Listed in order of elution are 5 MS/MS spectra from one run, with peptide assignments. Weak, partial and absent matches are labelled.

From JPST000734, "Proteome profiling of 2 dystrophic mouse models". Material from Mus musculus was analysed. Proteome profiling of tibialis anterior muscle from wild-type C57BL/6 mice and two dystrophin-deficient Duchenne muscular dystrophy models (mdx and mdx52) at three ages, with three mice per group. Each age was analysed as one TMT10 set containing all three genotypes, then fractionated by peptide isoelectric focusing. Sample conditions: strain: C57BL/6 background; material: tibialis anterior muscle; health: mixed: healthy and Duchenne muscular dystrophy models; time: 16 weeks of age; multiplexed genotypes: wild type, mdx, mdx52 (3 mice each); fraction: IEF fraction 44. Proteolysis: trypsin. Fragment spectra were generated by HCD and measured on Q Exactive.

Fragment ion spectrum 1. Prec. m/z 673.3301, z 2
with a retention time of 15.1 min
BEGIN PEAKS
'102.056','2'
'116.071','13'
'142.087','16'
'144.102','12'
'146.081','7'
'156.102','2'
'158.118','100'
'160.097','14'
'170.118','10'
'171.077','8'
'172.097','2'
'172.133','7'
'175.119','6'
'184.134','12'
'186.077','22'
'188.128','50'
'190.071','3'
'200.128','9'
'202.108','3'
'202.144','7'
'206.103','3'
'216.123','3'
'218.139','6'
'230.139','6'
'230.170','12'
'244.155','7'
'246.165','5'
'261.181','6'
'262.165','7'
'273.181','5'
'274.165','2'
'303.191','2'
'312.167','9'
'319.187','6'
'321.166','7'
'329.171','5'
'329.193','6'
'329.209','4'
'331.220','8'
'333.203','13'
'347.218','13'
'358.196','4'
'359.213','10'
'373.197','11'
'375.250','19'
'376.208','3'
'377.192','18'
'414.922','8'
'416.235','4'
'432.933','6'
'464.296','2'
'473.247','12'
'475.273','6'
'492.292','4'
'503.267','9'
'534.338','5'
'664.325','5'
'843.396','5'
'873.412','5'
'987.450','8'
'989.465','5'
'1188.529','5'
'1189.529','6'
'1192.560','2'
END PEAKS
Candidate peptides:
- (tmt)-EGSP(ox)GAEGSPGR (confidence 55%)
Peak identities:
BEGIN PEAKS
'102.056','2' (imm E)
'116.071','13' (n/a)
'142.087','16' (n/a)
'144.102','12' (n/a)
'146.081','7' (n/a)
'156.102','2' (n/a)
'158.118','100' (n/a)
'160.097','14' (n/a)
'170.118','10' (n/a)
'171.077','8' (n/a)
'172.097','2' (n/a)
'172.133','7' (n/a)
'175.119','6' (y1)
'184.134','12' (n/a)
'186.077','22' (n/a)
'188.128','50' (n/a)
'190.071','3' (n/a)
'200.128','9' (n/a)
'202.108','3' (n/a)
'202.144','7' (n/a)
'206.103','3' (n/a)
'216.123','3' (n/a)
'218.139','6' (n/a)
'230.139','6' (n/a)
'230.170','12' (tag ion)
'244.155','7' (n/a)
'246.165','5' (n/a)
'261.181','6' (n/a)
'262.165','7' (n/a)
'273.181','5' (n/a)
'274.165','2' (n/a)
'303.191','2' (n/a)
'312.167','9' (y3-NH3)
'319.187','6' (n/a)
'321.166','7' (n/a)
'329.171','5' (n/a)
'329.193','6' (y3)
'329.209','4' (n/a)
'331.220','8' (a1)
'333.203','13' (n/a)
'347.218','13' (n/a)
'358.196','4' (n/a)
'359.213','10' (b1)
'373.197','11' (n/a)
'375.250','19' (n/a)
'376.208','3' (n/a)
'377.192','18' (n/a)
'414.922','8' (n/a)
'416.235','4' (b2)
'432.933','6' (n/a)
'464.296','2' (n/a)
'473.247','12' (y5)
'475.273','6' (a3)
'492.292','4' (n/a)
'503.267','9' (b3)
'534.338','5' (n/a)
'664.325','5' (p-H2O++)
'843.396','5' (y9)
'873.412','5' (b7)
'987.450','8' (y11)
'989.465','5' (n/a)
'1188.529','5' (n/a)
'1189.529','6' (n/a)
'1192.560','2' (n/a)
END PEAKS

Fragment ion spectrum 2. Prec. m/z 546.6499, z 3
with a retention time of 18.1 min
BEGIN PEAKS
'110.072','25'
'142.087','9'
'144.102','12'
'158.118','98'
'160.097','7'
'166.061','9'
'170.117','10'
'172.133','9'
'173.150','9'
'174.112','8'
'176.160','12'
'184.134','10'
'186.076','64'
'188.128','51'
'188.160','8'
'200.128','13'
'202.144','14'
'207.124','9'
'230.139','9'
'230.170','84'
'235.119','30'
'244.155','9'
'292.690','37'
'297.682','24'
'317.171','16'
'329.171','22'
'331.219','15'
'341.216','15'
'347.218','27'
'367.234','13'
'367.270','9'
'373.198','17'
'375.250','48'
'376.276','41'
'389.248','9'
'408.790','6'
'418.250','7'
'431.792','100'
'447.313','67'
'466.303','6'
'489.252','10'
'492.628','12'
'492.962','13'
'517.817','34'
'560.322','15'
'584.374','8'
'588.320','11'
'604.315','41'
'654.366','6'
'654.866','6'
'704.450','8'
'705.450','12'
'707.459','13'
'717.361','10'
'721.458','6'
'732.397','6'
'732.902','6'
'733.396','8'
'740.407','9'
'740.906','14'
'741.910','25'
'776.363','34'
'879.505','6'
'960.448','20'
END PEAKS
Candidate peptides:
- (tmt)-TSADGN(deam)EK(tmt)K(tmt) (confidence 99%)
Peak identities:
BEGIN PEAKS
'110.072','25' (n/a)
'142.087','9' (n/a)
'144.102','12' (n/a)
'158.118','98' (n/a)
'160.097','7' (n/a)
'166.061','9' (n/a)
'170.117','10' (n/a)
'172.133','9' (n/a)
'173.150','9' (n/a)
'174.112','8' (n/a)
'176.160','12' (n/a)
'184.134','10' (n/a)
'186.076','64' (n/a)
'188.128','51' (n/a)
'188.160','8' (n/a)
'200.128','13' (n/a)
'202.144','14' (n/a)
'207.124','9' (n/a)
'230.139','9' (n/a)
'230.170','84' (tag ion)
'235.119','30' (n/a)
'244.155','9' (n/a)
'292.690','37' (n/a)
'297.682','24' (n/a)
'317.171','16' (n/a)
'329.171','22' (n/a)
'331.219','15' (b1)
'341.216','15' (n/a)
'347.218','27' (n/a)
'367.234','13' (n/a)
'367.270','9' (y2++)
'373.198','17' (n/a)
'375.250','48' (n/a)
'376.276','41' (y1)
'389.248','9' (n/a)
'408.790','6' (n/a)
'418.250','7' (b2)
'431.792','100' (y3++)
'447.313','67' (n/a)
'466.303','6' (n/a)
'489.252','10' (n/a)
'492.628','12' (n/a)
'492.962','13' (n/a)
'517.817','34' (y5++)
'560.322','15' (n/a)
'584.374','8' (n/a)
'588.320','11' (n/a)
'604.315','41' (b4)
'654.366','6' (y8++)
'654.866','6' (y8++ iso1)
'704.450','8' (n/a)
'705.450','12' (n/a)
'707.459','13' (n/a)
'717.361','10' (n/a)
'721.458','6' (n/a)
'732.397','6' (n/a)
'732.902','6' (n/a)
'733.396','8' (n/a)
'740.407','9' (n/a)
'740.906','14' (n/a)
'741.910','25' (n/a)
'776.363','34' (b6)
'879.505','6' (n/a)
'960.448','20' (n/a)
END PEAKS

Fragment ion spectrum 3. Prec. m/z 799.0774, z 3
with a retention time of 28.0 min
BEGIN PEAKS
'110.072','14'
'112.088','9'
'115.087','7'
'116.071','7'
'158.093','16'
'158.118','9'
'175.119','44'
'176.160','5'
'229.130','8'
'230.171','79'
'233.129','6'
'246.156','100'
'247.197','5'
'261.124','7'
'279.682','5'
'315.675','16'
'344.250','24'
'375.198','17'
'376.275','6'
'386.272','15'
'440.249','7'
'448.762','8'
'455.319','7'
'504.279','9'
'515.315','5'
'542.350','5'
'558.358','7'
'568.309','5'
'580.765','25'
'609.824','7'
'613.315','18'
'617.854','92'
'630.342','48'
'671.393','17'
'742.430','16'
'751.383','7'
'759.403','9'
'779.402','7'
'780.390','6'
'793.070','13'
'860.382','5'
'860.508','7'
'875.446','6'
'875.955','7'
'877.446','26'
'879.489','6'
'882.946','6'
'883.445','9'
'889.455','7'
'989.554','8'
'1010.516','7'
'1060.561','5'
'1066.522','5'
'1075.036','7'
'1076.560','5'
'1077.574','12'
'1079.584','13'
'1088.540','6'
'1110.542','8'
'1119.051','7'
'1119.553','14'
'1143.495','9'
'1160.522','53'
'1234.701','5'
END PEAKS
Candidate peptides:
- (tmt)-REDC(cam)SPADK(tmt)PYIEEAR isolated at M+1 (confidence 99%)
Peak identities:
BEGIN PEAKS
'110.072','14' (n/a)
'112.088','9' (imm R-NH3)
'115.087','7' (n/a)
'116.071','7' (n/a)
'158.093','16' (y1-NH3)
'158.118','9' (n/a)
'175.119','44' (y1)
'176.160','5' (n/a)
'229.130','8' (y2-NH3)
'230.171','79' (tag ion)
'233.129','6' (PY-CO internal)
'246.156','100' (y2)
'247.197','5' (n/a)
'261.124','7' (PY internal)
'279.682','5' (n/a)
'315.675','16' (b3++)
'344.250','24' (n/a)
'375.198','17' (y3)
'376.275','6' (n/a)
'386.272','15' (b1)
'440.249','7' (n/a)
'448.762','8' (n/a)
'455.319','7' (K(tmt)P internal)
'504.279','9' (n/a)
'515.315','5' (b2)
'542.350','5' (n/a)
'558.358','7' (n/a)
'568.309','5' (n/a)
'580.765','25' (b8++)
'609.824','7' (n/a)
'613.315','18' (b3-NH3)
'617.854','92' (y8++)
'630.342','48' (b3)
'671.393','17' (n/a)
'742.430','16' (n/a)
'751.383','7' (n/a)
'759.403','9' (n/a)
'779.402','7' (n/a)
'780.390','6' (y6)
'793.070','13' (p-NH3+++)
'860.382','5' (b5-NH3)
'860.508','7' (n/a)
'875.446','6' (n/a)
'875.955','7' (n/a)
'877.446','26' (y7)
'879.489','6' (n/a)
'882.946','6' (y13++)
'883.445','9' (y13++ iso1)
'889.455','7' (b11++)
'989.554','8' (n/a)
'1010.516','7' (b13++)
'1060.561','5' (n/a)
'1066.522','5' (b14-NH3++)
'1075.036','7' (b14++)
'1076.560','5' (n/a)
'1077.574','12' (n/a)
'1079.584','13' (n/a)
'1088.540','6' (n/a)
'1110.542','8' (n/a)
'1119.051','7' (n/a)
'1119.553','14' (n/a)
'1143.495','9' (b8-NH3)
'1160.522','53' (b8)
'1234.701','5' (y8)
END PEAKS

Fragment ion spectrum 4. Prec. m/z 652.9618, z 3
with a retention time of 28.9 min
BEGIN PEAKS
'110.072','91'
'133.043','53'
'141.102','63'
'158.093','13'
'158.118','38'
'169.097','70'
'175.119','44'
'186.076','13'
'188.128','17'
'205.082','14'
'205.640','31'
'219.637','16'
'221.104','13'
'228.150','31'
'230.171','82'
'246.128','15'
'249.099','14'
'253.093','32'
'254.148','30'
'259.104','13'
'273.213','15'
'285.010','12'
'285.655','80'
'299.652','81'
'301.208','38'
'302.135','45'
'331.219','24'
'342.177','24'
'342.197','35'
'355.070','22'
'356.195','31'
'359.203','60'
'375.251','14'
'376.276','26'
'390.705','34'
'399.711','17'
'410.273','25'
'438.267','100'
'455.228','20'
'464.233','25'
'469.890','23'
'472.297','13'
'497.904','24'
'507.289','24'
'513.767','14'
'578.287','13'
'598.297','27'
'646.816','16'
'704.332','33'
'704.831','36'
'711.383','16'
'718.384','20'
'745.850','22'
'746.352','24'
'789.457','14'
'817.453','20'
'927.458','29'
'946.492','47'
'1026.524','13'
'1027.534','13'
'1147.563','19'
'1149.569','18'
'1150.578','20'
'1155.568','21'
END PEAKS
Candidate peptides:
- (tmt)-AHC(cam)LSEVEHDTM(ox)PAD (confidence 99%)
Peak identities:
BEGIN PEAKS
'110.072','91' (imm H)
'133.043','53' (imm C(cam))
'141.102','63' (n/a)
'158.093','13' (n/a)
'158.118','38' (n/a)
'169.097','70' (n/a)
'175.119','44' (n/a)
'186.076','13' (n/a)
'188.128','17' (n/a)
'205.082','14' (y2)
'205.640','31' (n/a)
'219.637','16' (b2++)
'221.104','13' (n/a)
'228.150','31' (n/a)
'230.171','82' (tag ion)
'246.128','15' (n/a)
'249.099','14' (n/a)
'253.093','32' (n/a)
'254.148','30' (n/a)
'259.104','13' (n/a)
'273.213','15' (a1)
'285.010','12' (n/a)
'285.655','80' (n/a)
'299.652','81' (b3++)
'301.208','38' (b1)
'302.135','45' (y3)
'331.219','24' (n/a)
'342.177','24' (n/a)
'342.197','35' (n/a)
'355.070','22' (n/a)
'356.195','31' (b4++)
'359.203','60' (n/a)
'375.251','14' (n/a)
'376.276','26' (n/a)
'390.705','34' (b5-H2O++)
'399.711','17' (b5++)
'410.273','25' (a2)
'438.267','100' (b2)
'455.228','20' (b6-H2O++)
'464.233','25' (b6++)
'469.890','23' (n/a)
'472.297','13' (n/a)
'497.904','24' (n/a)
'507.289','24' (n/a)
'513.767','14' (b7++)
'578.287','13' (b8++)
'598.297','27' (b3)
'646.816','16' (b9++)
'704.332','33' (b10++)
'704.831','36' (b10++ iso1)
'711.383','16' (b4)
'718.384','20' (n/a)
'745.850','22' (b11-H2O++)
'746.352','24' (b11-H2O++ iso1)
'789.457','14' (n/a)
'817.453','20' (n/a)
'927.458','29' (b6)
'946.492','47' (n/a)
'1026.524','13' (b7)
'1027.534','13' (b7 iso1)
'1147.563','19' (n/a)
'1149.569','18' (n/a)
'1150.578','20' (n/a)
'1155.568','21' (b8)
END PEAKS

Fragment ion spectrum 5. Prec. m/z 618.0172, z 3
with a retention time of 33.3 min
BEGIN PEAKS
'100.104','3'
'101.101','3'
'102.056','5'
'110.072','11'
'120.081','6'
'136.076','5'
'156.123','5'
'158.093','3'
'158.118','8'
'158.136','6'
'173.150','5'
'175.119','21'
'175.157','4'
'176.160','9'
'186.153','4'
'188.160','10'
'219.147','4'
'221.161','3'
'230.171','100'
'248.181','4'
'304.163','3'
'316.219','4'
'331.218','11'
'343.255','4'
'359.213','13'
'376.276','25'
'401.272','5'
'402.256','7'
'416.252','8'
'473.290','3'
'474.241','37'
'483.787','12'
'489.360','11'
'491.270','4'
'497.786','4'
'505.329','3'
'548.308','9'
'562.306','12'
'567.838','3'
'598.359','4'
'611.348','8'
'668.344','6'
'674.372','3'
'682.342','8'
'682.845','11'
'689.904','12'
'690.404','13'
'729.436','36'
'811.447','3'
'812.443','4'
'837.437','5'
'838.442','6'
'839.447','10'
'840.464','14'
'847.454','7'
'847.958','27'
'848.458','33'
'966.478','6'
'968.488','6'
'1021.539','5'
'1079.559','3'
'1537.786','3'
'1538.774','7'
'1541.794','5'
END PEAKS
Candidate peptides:
- (tmt)-EDK(tmt)YEE(-h2o)EIK(tmt) (confidence 45%)
- (tmt)-EDK(tmt)YEEE(-h2o)IK(tmt) (confidence 45%)
These differ only in where the modification sits.
Peak identities for the first candidate:
BEGIN PEAKS
'100.104','3' (n/a)
'101.101','3' (n/a)
'102.056','5' (imm E)
'110.072','11' (n/a)
'120.081','6' (n/a)
'136.076','5' (imm Y)
'156.123','5' (n/a)
'158.093','3' (n/a)
'158.118','8' (n/a)
'158.136','6' (n/a)
'173.150','5' (n/a)
'175.119','21' (n/a)
'175.157','4' (n/a)
'176.160','9' (n/a)
'186.153','4' (n/a)
'188.160','10' (n/a)
'219.147','4' (n/a)
'221.161','3' (n/a)
'230.171','100' (tag ion)
'248.181','4' (n/a)
'304.163','3' (n/a)
'316.219','4' (n/a)
'331.218','11' (a1)
'343.255','4' (n/a)
'359.213','13' (b1)
'376.276','25' (y1)
'401.272','5' (n/a)
'402.256','7' (n/a)
'416.252','8' (b3++)
'473.290','3' (n/a)
'474.241','37' (b2)
'483.787','12' (n/a)
'489.360','11' (y2)
'491.270','4' (n/a)
'497.786','4' (b4++)
'505.329','3' (n/a)
'548.308','9' (n/a)
'562.306','12' (b5++)
'567.838','3' (n/a)
'598.359','4' (n/a)
'611.348','8' (n/a)
'668.344','6' (n/a)
'674.372','3' (n/a)
'682.342','8' (b7++)
'682.845','11' (b7++ iso1)
'689.904','12' (y7++)
'690.404','13' (y7++ iso1)
'729.436','36' (y4)
'811.447','3' (n/a)
'812.443','4' (n/a)
'837.437','5' (n/a)
'838.442','6' (n/a)
'839.447','10' (n/a)
'840.464','14' (y5-H2O)
'847.454','7' (n/a)
'847.958','27' (n/a)
'848.458','33' (n/a)
'966.478','6' (n/a)
'968.488','6' (n/a)
'1021.539','5' (y6)
'1079.559','3' (n/a)
'1537.786','3' (n/a)
'1538.774','7' (n/a)
'1541.794','5' (n/a)
END PEAKS